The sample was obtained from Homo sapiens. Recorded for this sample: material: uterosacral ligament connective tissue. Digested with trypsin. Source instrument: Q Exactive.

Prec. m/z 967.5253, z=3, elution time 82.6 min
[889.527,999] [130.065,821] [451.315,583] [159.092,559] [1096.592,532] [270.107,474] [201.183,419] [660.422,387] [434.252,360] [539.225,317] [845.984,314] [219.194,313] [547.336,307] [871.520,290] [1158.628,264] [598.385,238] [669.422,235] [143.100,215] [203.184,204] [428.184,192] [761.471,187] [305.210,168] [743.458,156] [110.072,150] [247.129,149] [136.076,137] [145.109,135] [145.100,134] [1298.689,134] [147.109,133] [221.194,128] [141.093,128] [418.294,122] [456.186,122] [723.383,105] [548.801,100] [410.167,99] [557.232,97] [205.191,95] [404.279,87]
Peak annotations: 889.53 [b(5)], 451.32 [y(1)], 159.09 [Imm-W], 1096.59 [y(7)], 270.11 [int PGD], 660.42 [b(3)], 434.25 [b(1)], 547.34 [b(2)], 871.52 [b(5)-18], 1158.63 [b(8)], 598.39 [y(2)], 669.42 [y(3)], 761.47 [b(4)], 305.21 [cleaved tag], 743.46 [b(4)-18], 456.19 [int PGDW], 548.80 [y(7)^2], 557.23 [int PGDWT]
Peptide call: [iTRAQ8plex]-ELLTQPGDWTLFVPTNDAFK[iTRAQ8plex]
Certainty: 0.99
Competing matches: nothing close
PTMs: an iTRAQ 8-plex tag on the N-terminus and an iTRAQ 8-plex tag on K20 | Formula: C121[13C]14H206N30[15N]2O38 | Calculated monoisotopic mass: 2899.5581 Da | Error: -1.4 ppm | Backbone bonds with an ion: 10 of 19 | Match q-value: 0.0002 | Order taken from the database: P6-D8, W9-V13, P14-D17